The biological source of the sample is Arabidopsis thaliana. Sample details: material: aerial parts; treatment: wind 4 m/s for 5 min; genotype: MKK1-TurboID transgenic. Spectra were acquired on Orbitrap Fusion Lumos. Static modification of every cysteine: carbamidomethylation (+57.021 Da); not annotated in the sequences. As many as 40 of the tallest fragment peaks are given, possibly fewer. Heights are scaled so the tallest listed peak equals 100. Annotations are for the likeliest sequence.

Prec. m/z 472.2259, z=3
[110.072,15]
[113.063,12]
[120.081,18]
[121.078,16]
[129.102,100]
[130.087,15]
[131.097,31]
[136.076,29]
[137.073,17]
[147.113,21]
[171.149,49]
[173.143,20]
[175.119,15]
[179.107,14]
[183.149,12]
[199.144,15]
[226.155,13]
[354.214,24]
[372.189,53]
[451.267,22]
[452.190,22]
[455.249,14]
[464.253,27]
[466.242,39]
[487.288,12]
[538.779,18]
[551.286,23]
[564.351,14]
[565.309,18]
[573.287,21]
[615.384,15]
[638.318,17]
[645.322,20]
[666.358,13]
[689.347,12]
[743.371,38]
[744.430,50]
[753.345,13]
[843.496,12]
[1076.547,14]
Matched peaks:
147.113  y1+
464.253  y4+
551.286  y5+
638.318  y6+
753.345  y7+
452.190  b4+
129.102  y1-H2O+
130.087  y1-NH3+
487.288  y5-CH4SO+
689.347  y7-CH4SO+
354.214  b4-H3PO4+
451.267  b5-H3PO4+
564.351  b6-H3PO4+
Hits:
  KVS(ph)GPLDSSGLM(ox)K, very strong
Modified residues: phosphorylation on S3 and oxidation on M12
Monoisotopic mass: 1413.6575 Da
Precursor error: -1.1 ppm
Share of listed intensity explained: 35%
Cleavages seen: 6 of 12
Taxon: Arabidopsis thaliana
Measured neutral mass: 1413.656 Da
Stretches of unproven order: K1-G4, P5-L6, G10-M12